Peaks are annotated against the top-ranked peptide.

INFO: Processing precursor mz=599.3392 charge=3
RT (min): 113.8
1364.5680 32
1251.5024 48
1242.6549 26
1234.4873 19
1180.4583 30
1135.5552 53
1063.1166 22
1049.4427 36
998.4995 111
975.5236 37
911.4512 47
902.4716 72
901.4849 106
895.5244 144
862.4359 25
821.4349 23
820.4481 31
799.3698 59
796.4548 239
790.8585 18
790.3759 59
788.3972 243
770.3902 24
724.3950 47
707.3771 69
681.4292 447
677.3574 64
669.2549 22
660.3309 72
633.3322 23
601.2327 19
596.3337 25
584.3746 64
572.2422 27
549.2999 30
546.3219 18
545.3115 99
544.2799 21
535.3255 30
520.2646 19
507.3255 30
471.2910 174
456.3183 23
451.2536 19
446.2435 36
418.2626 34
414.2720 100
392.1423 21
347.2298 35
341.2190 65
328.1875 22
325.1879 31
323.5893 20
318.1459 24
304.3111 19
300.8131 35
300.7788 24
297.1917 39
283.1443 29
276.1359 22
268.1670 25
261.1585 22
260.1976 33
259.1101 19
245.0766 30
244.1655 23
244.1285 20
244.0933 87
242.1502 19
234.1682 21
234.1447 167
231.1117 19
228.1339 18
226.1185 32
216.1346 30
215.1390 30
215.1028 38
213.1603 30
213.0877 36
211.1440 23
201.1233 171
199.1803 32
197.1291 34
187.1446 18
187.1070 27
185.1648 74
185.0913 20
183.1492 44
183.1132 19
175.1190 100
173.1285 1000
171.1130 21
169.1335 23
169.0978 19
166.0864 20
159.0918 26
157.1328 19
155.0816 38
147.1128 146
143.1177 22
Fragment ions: 147.11 -> y1, 260.20 -> y2, 414.27 -> y4, 471.29 -> y5, 584.37 -> y6, 681.43 -> y7, 341.22 -> y7++, 796.45 -> y8, 895.52 -> y9, 276.14 -> b2, 446.24 -> b4, 545.31 -> b5, 660.33 -> b6, 788.40 -> b7, 901.48 -> b8, 259.11 -> b2-NH3, 724.40 -> b7-CH4SO, 770.39 -> b7-H2O, 268.17 -> PLG internal, 318.15 -> M(+15.99)GL internal, 325.19 -> LGPG internal, 328.19 -> LVD internal, 535.33 -> PLGPGI internal
Top candidate: KM(+15.99)GLVDQLVDPLGPGIK
Assignment confidence: 0.99
Could also be: none found
Modified residues: oxidation on M2 | Elemental formula: C80H138N20O24S | Calculated mass: 1794.9914 Da | Precursor error: +2.5 ppm | Share of listed intensity explained: 37% | Bond coverage: 13 of 16 | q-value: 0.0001 | Source protein: Trifunctional enzyme subunit alpha, mitochondrial (Hadha, Q64428) | Protein positions: 214-230 | Taxon: Rattus norvegicus | Observed mass: 1794.996 Da | Order not fixed by the main ion series: K1-M2, G3-L4, P14-G15

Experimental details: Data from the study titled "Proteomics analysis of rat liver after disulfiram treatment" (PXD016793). Sampled organism(s): Rattus norvegicus. The sample was digested using trypsin. The mass spectrometer used was Q Exactive, with HCD as the fragmentation method.